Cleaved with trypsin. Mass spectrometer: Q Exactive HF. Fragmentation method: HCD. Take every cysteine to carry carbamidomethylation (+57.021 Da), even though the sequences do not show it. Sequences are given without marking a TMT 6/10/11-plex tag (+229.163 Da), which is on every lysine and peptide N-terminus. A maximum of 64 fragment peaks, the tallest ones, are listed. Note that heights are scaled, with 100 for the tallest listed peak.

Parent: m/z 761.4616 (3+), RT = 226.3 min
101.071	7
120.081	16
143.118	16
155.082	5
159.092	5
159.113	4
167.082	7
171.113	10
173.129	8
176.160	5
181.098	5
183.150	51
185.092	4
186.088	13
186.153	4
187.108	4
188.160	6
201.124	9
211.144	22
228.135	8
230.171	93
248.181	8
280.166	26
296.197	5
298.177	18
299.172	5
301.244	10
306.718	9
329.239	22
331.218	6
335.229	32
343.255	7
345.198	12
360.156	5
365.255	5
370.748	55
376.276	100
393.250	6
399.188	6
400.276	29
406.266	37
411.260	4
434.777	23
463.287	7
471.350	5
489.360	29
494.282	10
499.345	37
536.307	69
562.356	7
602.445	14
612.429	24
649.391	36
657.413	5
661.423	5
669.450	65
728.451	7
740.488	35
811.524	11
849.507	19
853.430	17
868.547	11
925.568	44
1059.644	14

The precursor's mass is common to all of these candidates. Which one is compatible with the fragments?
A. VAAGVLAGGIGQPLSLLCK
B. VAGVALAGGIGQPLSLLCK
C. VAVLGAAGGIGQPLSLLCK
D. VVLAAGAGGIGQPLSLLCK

Choose C, VAVLGAAGGIGQPLSLLCK.

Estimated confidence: near certain
Assignments: 376.276 y1, 230.171 cleaved tag, 536.307 y2, 669.450 b5, 183.150 int(PL-CO), 925.568 b9, 499.345 b3, 649.391 y3, 740.488 b6, 400.276 b2, 280.166 int(PLS-H2O), 612.429 b4, 211.144 int(PL), 329.239 b1, 849.507 y5, 298.177 int(PLS), 143.118 int(AV-CO), 1059.644 y7, 186.088 int(GQ), 868.547 b8, 811.524 b7, 171.113 int(AV), 301.244 a1, 201.124 int(LS), 228.135 int(GGI), 173.129 int(LS-CO), 101.071 immonium Q, 299.172 int(IGQ), 471.350 a3, 411.260 int(PLSL)